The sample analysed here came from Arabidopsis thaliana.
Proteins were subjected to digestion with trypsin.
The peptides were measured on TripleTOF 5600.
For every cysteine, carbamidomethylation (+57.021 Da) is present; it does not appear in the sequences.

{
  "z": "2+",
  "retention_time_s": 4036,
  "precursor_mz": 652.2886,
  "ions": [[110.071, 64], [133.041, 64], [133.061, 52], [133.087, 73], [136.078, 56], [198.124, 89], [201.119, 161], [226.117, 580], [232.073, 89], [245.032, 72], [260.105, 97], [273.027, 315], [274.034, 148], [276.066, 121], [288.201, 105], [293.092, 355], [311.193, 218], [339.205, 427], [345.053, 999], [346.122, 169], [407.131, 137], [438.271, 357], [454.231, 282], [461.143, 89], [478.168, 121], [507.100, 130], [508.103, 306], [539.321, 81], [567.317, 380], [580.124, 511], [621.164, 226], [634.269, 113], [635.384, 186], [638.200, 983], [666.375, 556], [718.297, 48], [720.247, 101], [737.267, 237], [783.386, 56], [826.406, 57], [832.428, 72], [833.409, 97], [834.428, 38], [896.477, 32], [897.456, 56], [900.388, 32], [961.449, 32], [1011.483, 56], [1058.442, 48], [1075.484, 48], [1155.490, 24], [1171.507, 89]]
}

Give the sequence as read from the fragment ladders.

Converting the precursor at m/z 652.2886 (2+) to neutral mass gives 1302.563 Da.

Series: y; read from: C-terminus; start: water plus a proton (19.018):
y1 133.061: +114.043 = N
y2 293.092: +160.031 = C(+57.02)
y3 407.131: +114.039 = N
y4 478.168: +71.037 = A
y5 638.200: +160.032 = C(+57.02)
y6 737.267: +99.067 = V
Mass difference, last y ion to MH+: 566.30 = an unassigned stretch

b ions: N-terminus first, starting mass one proton (1.007):
b(n) 454.231: +453.224 = an unassigned stretch
b(n) 567.317: +113.086 = L/I
b(n) 666.375: +99.058 = V
b(n) 826.406: +160.031 = C(+57.02)
b(n) 897.456: +71.050 = A
b(n) 1011.483: +114.027 = N
b(n) 1171.507: +160.024 = C(+57.02)
Final b -> MH+ less water: 114.05 = N

Result: {453.224}LVCANCN, incomplete where a mass is shown. Any L could be I.

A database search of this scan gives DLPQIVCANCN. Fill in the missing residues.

DLPQ weighs 453.222, for the gap of 453.224.
Its calculated mass is 1302.570 Da, and the precursor gives 1302.563.

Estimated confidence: very high
Marked peaks: 133.061 -> y1 +N, 293.092 -> y2 +C, 407.131 -> y3 +N, 478.168 -> y4 +A, 638.200 -> y5 +C, 737.267 -> y6 +V, 1075.484 -> y9 +PQI, 454.231 -> b4, 567.317 -> b5 +I, 666.375 -> b6 +V, 826.406 -> b7 +C, 897.456 -> b8 +A, 1011.483 -> b9 +N, 1171.507 -> b10 +C, 276.066 -> y2-NH3, 461.143 -> y4-NH3, 621.164 -> y5-NH3, 720.247 -> y6-NH3, 1058.442 -> y9-NH3, 198.124 -> internal PQ-CO, 226.117 -> internal PQ, 232.073 -> internal CA, 260.105 -> internal VC, 438.271 -> internal PQIV, 133.041 -> immonium C(cam)